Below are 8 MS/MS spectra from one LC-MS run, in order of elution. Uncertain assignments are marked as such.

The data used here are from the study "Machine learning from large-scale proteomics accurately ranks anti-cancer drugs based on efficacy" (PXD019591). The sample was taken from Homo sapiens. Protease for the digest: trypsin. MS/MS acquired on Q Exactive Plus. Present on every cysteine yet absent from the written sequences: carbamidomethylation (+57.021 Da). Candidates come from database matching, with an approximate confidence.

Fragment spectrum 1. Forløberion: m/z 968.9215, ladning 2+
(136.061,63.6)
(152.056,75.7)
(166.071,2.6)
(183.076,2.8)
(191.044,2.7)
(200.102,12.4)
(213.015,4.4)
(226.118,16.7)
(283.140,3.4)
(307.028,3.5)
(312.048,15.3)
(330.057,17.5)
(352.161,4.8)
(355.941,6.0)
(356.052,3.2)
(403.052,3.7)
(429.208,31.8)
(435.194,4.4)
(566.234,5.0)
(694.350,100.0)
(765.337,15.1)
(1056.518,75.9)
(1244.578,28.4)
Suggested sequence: AQTS[Phospho]PQGMPQHPPAPQGQ - 65%; else AQT[Phospho]SPQGMPQHPPAPQGQ - 25%
Same sequence; the site is what is uncertain.
Neutral mass: 1935.828 Da
Labelled peaks under the best match:
(136.061,63.6) ?
(152.056,75.7) ?
(166.071,2.6) ?
(183.076,2.8) b2-NH3
(191.044,2.7) ?
(200.102,12.4) b2
(213.015,4.4) ?
(226.118,16.7) internal PQ
(283.140,3.4) b3-H2O
(307.028,3.5) ?
(312.048,15.3) ?
(330.057,17.5) ?
(352.161,4.8) ?
(355.941,6.0) ?
(356.052,3.2) ?
(403.052,3.7) ?
(429.208,31.8) y4
(435.194,4.4) ?
(566.234,5.0) ?
(694.350,100.0) y7
(765.337,15.1) ?
(1056.518,75.9) y10
(1244.578,28.4) y12

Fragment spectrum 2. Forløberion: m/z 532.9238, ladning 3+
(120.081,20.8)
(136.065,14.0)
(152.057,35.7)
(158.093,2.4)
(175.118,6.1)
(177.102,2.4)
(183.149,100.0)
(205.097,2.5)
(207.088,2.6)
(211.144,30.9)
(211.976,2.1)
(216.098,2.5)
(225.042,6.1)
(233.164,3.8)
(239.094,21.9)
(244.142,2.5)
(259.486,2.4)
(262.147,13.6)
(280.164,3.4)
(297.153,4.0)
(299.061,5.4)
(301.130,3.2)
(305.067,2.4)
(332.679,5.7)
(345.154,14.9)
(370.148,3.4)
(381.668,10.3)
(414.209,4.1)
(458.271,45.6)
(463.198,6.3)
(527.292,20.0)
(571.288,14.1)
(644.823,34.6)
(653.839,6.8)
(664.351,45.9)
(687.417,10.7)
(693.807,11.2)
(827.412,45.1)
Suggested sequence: PIFGGTVYHS[Phospho]PVSR - 99%
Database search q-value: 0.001
Neutral mass: 1595.750 Da
Labelled peaks:
(120.081,20.8) imm. F
(136.065,14.0) ?
(152.057,35.7) ?
(158.093,2.4) y1-NH3
(175.118,6.1) y1
(177.102,2.4) internal FG-CO
(183.149,100.0) a2
(205.097,2.5) internal FG
(207.088,2.6) ?
(211.144,30.9) b2
(211.976,2.1) ?
(216.098,2.5) internal GGT
(225.042,6.1) ?
(233.164,3.8) ?
(239.094,21.9) ?
(244.142,2.5) y2-H2O
(259.486,2.4) ?
(262.147,13.6) y2
(280.164,3.4) ?
(297.153,4.0) ?
(299.061,5.4) ?
(301.130,3.2) internal YH
(305.067,2.4) ?
(332.679,5.7) y6-H3PO4²⁺
(345.154,14.9) ?
(370.148,3.4) ?
(381.668,10.3) y6²⁺
(414.209,4.1) y7-H3PO4²⁺
(458.271,45.6) y4
(463.198,6.3) y7²⁺
(527.292,20.0) y5-H3PO4
(571.288,14.1) y11-H3PO4²⁺
(644.823,34.6) y12-H3PO4²⁺
(653.839,6.8) ?
(664.351,45.9) y6-H3PO4
(687.417,10.7) ?
(693.807,11.2) y12²⁺
(827.412,45.1) y7-H3PO4

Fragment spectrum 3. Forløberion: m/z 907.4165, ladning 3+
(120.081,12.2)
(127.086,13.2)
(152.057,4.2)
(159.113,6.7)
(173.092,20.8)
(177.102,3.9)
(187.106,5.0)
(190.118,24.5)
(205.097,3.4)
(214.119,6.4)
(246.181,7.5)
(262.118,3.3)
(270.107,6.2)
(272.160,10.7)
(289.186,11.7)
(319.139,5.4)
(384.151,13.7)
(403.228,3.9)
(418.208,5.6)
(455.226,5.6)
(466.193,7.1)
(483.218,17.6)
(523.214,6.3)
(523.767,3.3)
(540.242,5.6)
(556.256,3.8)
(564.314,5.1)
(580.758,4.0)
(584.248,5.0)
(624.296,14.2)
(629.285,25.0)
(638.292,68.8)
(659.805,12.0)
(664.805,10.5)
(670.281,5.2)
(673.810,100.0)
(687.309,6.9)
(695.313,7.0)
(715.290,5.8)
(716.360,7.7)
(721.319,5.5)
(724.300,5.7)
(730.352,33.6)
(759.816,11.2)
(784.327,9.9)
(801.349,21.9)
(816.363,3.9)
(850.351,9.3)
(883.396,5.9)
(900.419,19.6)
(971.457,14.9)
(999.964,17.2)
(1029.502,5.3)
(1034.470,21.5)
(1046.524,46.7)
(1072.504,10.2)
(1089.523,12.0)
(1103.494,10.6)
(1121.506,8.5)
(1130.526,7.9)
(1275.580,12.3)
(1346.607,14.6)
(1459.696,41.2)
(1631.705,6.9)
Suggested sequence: RLMNRDENGGGAGGSGSHGTLGLPS[Phospho]GGK as its M+1 isotope - 60%
Neutral mass: 2719.228 Da (M+1 peak)
Labelled peaks:
(120.081,12.2) ?
(127.086,13.2) b2-NH3²⁺
(152.057,4.2) ?
(159.113,6.7) ?
(173.092,20.8) ?
(177.102,3.9) ?
(187.106,5.0) y2-NH3
(190.118,24.5) ?
(205.097,3.4) ?
(214.119,6.4) y5-H3PO4²⁺
(246.181,7.5) ?
(262.118,3.3) ?
(270.107,6.2) ?
(272.160,10.7) ?
(289.186,11.7) ?
(319.139,5.4) ?
(384.151,13.7) ?
(403.228,3.9) ?
(418.208,5.6) ?
(455.226,5.6) y9²⁺
(466.193,7.1) ?
(483.218,17.6) ?
(523.214,6.3) ?
(523.767,3.3) ?
(540.242,5.6) ?
(556.256,3.8) ?
(564.314,5.1) ?
(580.758,4.0) ?
(584.248,5.0) ?
(624.296,14.2) y13²⁺
(629.285,25.0) ?
(638.292,68.8) y6
(659.805,12.0) ?
(664.805,10.5) b13²⁺
(670.281,5.2) ?
(673.810,100.0) ?
(687.309,6.9) y15-H2O²⁺
(695.313,7.0) y7
(715.290,5.8) ?
(716.360,7.7) ?
(721.319,5.5) ?
(724.300,5.7) ?
(730.352,33.6) ?
(759.816,11.2) ?
(784.327,9.9) ?
(801.349,21.9) ?
(816.363,3.9) ?
(850.351,9.3) ?
(883.396,5.9) ?
(900.419,19.6) ?
(971.457,14.9) ?
(999.964,17.2) ?
(1029.502,5.3) b8
(1034.470,21.5) ?
(1046.524,46.7) ?
(1072.504,10.2) ?
(1089.523,12.0) b23-NH3²⁺
(1103.494,10.6) ?
(1121.506,8.5) ?
(1130.526,7.9) ?
(1275.580,12.3) ?
(1346.607,14.6) ?
(1459.696,41.2) ?
(1631.705,6.9) ?

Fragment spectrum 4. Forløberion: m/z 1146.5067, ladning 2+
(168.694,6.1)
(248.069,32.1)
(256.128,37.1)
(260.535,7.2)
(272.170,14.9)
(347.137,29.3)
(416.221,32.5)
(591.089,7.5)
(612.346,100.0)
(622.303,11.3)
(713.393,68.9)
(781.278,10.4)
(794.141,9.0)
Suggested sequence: SCVVGFSSLS[Phospho]SCEVTPVGSPR - 25%; else SCVVGFSSLSS[Phospho]CEVTPVGSPR - 25%; else SCVVGFSS[Phospho]LSSCEVTPVGSPR - 20%; else SCVVGFS[Phospho]SLSSCEVTPVGSPR - 15%
Same sequence; the site is what is uncertain.
Neutral mass: 2290.999 Da
Labelled peaks under the best match:
(168.694,6.1) ?
(248.069,32.1) b2
(256.128,37.1) ?
(260.535,7.2) ?
(272.170,14.9) y2
(347.137,29.3) b3
(416.221,32.5) y4
(591.089,7.5) ?
(612.346,100.0) y6
(622.303,11.3) ?
(713.393,68.9) y7
(781.278,10.4) ?
(794.141,9.0) ?

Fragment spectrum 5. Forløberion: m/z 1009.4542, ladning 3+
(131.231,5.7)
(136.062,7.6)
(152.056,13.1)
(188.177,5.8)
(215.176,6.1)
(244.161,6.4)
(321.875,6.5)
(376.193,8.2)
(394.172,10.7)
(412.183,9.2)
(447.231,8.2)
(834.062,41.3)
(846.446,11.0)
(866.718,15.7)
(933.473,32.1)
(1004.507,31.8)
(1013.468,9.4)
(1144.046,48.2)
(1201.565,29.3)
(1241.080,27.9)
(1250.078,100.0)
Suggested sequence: VGGT[Phospho]NPN[Deamidated]GGSFEEVLSSTAHASAQSLAGGSR - 25%; else VGGT[Phospho]N[Deamidated]PNGGSFEEVLSSTAHASAQSLAGGSR - 20%
Neutral mass: 3025.341 Da
Labelled peaks under the best match:
(131.231,5.7) ?
(136.062,7.6) ?
(152.056,13.1) ?
(188.177,5.8) ?
(215.176,6.1) ?
(244.161,6.4) ?
(321.875,6.5) ?
(376.193,8.2) y4
(394.172,10.7) ?
(412.183,9.2) ?
(447.231,8.2) y5
(834.062,41.3) ?
(846.446,11.0) y9
(866.718,15.7) ?
(933.473,32.1) y10
(1004.507,31.8) y11
(1013.468,9.4) ?
(1144.046,48.2) ?
(1201.565,29.3) ?
(1241.080,27.9) ?
(1250.078,100.0) ?

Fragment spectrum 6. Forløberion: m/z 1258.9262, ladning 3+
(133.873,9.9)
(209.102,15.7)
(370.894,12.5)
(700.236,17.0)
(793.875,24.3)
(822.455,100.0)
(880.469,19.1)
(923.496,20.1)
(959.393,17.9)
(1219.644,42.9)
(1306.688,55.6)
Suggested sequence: unassigned
Neutral mass: 3773.757 Da

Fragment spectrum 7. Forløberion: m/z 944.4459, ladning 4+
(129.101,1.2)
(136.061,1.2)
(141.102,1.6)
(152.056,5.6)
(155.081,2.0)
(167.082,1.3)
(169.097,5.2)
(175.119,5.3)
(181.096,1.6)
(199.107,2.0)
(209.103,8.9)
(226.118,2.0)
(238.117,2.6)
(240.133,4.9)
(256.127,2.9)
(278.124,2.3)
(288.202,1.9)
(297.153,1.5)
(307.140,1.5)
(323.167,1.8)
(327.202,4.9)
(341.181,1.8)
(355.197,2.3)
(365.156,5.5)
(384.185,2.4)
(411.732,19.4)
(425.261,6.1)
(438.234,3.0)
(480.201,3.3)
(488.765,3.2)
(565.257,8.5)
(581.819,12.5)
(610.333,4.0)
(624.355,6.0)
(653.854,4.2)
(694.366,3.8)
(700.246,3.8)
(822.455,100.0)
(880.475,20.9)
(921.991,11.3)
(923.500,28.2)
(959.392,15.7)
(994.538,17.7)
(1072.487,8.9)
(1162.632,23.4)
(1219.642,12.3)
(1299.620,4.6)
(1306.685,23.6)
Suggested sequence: AHSS[Phospho]PASLQLGAVS[Phospho]PGTLT[Phospho]PTGVVSGPAATPTAQHLR - 55%; else AHS[Phospho]SPASLQLGAVS[Phospho]PGTLT[Phospho]PTGVVSGPAATPTAQHLR - 25%; else AHSS[Phospho]PASLQLGAVSPGT[Phospho]LT[Phospho]PTGVVSGPAATPTAQHLR - 5%
Same sequence; the site is what is uncertain.
Neutral mass: 3773.754 Da
Labelled peaks under the best match:
(129.101,1.2) ?
(136.061,1.2) ?
(141.102,1.6) internal PA-CO
(152.056,5.6) ?
(155.081,2.0) internal PG
(167.082,1.3) ?
(169.097,5.2) internal PA
(175.119,5.3) y1
(181.096,1.6) internal PT-H2O
(199.107,2.0) internal PT
(209.103,8.9) b2
(226.118,2.0) internal GPA
(238.117,2.6) internal PAS-H2O
(240.133,4.9) internal PAA
(256.127,2.9) internal PAS
(278.124,2.3) b3-H2O
(288.202,1.9) y2
(297.153,1.5) internal GPAA
(307.140,1.5) ?
(323.167,1.8) ?
(327.202,4.9) ?
(341.181,1.8) internal VSGP
(355.197,2.3) internal PTGV
(365.156,5.5) b4-H3PO4
(384.185,2.4) ?
(411.732,19.4) y7²⁺
(425.261,6.1) y3
(438.234,3.0) internal PAATP
(480.201,3.3) b9²⁺
(488.765,3.2) y9-H2O²⁺
(565.257,8.5) b11²⁺
(581.819,12.5) y11²⁺
(610.333,4.0) y12²⁺
(624.355,6.0) y5
(653.854,4.2) ?
(694.366,3.8) y14-H2O²⁺
(700.246,3.8) b7-H2O
(822.455,100.0) y7
(880.475,20.9) y18²⁺
(921.991,11.3) y19-H3PO4²⁺
(923.500,28.2) y8
(959.392,15.7) b9
(994.538,17.7) y9
(1072.487,8.9) b10
(1162.632,23.4) y11
(1219.642,12.3) y12
(1299.620,4.6) b13
(1306.685,23.6) y13

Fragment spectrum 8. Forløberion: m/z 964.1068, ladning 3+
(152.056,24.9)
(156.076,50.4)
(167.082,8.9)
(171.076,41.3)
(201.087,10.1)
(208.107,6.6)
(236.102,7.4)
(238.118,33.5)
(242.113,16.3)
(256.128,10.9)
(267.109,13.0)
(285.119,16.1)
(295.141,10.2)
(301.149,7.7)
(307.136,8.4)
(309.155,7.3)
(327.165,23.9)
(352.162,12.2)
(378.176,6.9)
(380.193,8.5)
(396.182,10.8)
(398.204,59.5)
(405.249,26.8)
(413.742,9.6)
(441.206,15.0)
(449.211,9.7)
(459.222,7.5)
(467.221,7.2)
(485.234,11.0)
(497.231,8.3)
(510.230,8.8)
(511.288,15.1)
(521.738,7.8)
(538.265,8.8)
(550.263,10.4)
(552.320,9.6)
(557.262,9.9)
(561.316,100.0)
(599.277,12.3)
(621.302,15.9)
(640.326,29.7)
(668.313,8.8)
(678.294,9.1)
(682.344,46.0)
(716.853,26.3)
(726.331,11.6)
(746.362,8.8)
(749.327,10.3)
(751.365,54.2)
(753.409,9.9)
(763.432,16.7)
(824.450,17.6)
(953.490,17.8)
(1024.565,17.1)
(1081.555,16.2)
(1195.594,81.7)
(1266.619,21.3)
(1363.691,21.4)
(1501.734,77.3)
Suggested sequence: S[Phospho]TAPSAAASASASAAASSPAGGGAEALELLEH - 40%; else STAPSAAAS[Phospho]ASASAAASSPAGGGAEALELLEH - 15%; else STAPSAAASASAS[Phospho]AAASSPAGGGAEALELLEH - 10%; else STAPSAAASAS[Phospho]ASAAASSPAGGGAEALELLEH - 10%
Same sequence; the site is what is uncertain.
Neutral mass: 2889.299 Da
Labelled peaks under the best match:
(152.056,24.9) ?
(156.076,50.4) y1
(167.082,8.9) ?
(171.076,41.3) b2-H3PO4
(201.087,10.1) internal AE
(208.107,6.6) ?
(236.102,7.4) ?
(238.118,33.5) internal APS-H2O
(242.113,16.3) b3-H3PO4
(256.128,10.9) internal APS
(267.109,13.0) y2-H2O
(285.119,16.1) y2
(295.141,10.2) ?
(301.149,7.7) internal SAAA
(307.136,8.4) ?
(309.155,7.3) ?
(327.165,23.9) internal APSA
(352.162,12.2) ?
(378.176,6.9) ?
(380.193,8.5) y3-H2O
(396.182,10.8) ?
(398.204,59.5) y3
(405.249,26.8) ?
(413.742,9.6) ?
(441.206,15.0) ?
(449.211,9.7) ?
(459.222,7.5) ?
(467.221,7.2) ?
(485.234,11.0) internal PSAAAS
(497.231,8.3) b6-H3PO4
(510.230,8.8) ?
(511.288,15.1) y4
(521.738,7.8) ?
(538.265,8.8) ?
(550.263,10.4) ?
(552.320,9.6) ?
(557.262,9.9) ?
(561.316,100.0) ?
(599.277,12.3) ?
(621.302,15.9) ?
(640.326,29.7) y5
(668.313,8.8) ?
(678.294,9.1) ?
(682.344,46.0) y14²⁺
(716.853,26.3) y15-H2O²⁺
(726.331,11.6) b9-H3PO4
(746.362,8.8) ?
(749.327,10.3) ?
(751.365,54.2) ?
(753.409,9.9) y6
(763.432,16.7) ?
(824.450,17.6) y7
(953.490,17.8) y8
(1024.565,17.1) ?
(1081.555,16.2) y10
(1195.594,81.7) y12
(1266.619,21.3) y13
(1363.691,21.4) y14
(1501.734,77.3) ?